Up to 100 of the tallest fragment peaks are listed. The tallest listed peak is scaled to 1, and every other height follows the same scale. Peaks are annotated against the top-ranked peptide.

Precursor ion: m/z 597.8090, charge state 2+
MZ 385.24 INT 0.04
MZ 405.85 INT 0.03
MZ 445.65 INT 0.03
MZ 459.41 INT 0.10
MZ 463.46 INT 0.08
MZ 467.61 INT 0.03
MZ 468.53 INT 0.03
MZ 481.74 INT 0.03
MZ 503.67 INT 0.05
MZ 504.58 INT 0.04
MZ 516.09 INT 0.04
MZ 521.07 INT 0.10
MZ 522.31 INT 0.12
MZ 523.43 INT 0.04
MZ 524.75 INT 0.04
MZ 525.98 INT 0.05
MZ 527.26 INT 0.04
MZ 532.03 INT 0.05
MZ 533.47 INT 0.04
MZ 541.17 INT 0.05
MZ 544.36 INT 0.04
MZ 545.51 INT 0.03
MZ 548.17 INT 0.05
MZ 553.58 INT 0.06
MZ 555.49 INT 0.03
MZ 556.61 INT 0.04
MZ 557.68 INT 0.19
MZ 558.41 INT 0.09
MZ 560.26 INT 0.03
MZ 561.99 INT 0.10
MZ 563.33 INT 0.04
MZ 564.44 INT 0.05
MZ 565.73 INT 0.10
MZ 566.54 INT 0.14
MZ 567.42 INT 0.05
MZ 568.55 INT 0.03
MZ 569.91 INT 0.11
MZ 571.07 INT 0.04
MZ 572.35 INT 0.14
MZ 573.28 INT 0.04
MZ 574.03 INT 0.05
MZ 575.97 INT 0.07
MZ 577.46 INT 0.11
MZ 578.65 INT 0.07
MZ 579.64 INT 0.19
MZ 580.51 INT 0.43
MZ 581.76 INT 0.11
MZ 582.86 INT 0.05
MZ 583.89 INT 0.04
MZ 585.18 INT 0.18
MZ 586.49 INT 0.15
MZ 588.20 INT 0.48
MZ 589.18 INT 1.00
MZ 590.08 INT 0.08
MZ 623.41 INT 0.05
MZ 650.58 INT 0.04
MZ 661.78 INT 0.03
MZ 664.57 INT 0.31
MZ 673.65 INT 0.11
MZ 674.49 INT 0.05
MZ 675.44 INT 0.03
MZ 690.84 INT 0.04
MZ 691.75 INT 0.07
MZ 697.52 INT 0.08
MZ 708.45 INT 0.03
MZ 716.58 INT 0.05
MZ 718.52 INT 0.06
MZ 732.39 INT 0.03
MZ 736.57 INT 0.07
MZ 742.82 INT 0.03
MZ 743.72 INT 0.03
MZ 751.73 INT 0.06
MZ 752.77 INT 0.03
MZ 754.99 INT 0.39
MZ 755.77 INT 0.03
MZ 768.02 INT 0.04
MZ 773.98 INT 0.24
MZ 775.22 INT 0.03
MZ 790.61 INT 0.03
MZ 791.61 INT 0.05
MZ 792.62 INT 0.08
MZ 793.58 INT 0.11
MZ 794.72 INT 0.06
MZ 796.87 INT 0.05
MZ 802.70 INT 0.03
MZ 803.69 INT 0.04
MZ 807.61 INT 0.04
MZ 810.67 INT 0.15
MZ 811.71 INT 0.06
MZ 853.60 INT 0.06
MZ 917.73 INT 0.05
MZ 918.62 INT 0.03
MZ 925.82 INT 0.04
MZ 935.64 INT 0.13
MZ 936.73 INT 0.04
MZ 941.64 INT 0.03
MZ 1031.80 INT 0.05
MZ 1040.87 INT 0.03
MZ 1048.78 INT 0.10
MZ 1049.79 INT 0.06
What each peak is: 459.41 y4, 572.35 y5 +I, 673.65 y6 +T, 810.67 y7 +H, 521.07 y9²⁺ +DD, 385.24 b4, 522.31 b5 +H, 623.41 b6 +T, 736.57 b7 +I, 807.61 b8 +A, 935.64 b9 +Q, 1048.78 b10 +I, 792.62 y7-H2O, 793.58 y7-NH3, 718.52 b7-H2O, 589.18 parent-H2O²⁺, 523.43 b5 iso1, 573.28 y5 iso1, 674.49 y6 iso1, 794.72 y7-NH3 iso1, 811.71 y7 iso1, 936.73 b9 iso1, 1049.79 b10 iso1
Rank 1: GPDDHTIAQIK
Est. probability: 0.99
Elemental formula: C51H83N15O18
Calculated mass: 1193.6041 Da
Precursor error: -0.5 ppm
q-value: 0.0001
Residues the ladder does not order: G1-P2

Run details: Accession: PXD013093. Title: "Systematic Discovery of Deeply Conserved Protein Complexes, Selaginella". The biological source of the sample is Selaginella moellendorffii. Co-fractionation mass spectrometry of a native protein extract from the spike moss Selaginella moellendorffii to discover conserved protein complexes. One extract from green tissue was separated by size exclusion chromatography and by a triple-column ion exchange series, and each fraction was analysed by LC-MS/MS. Conditions of this sample: run type: fraction series; material: green tissue; extract: native protein extract, size exclusion chromatography; fraction: SEC fraction 20. Peptides were produced with trypsin as the protease. Mass spectrometer used: Orbitrap Fusion Lumos. Fragment tolerance: 0.5 m/z.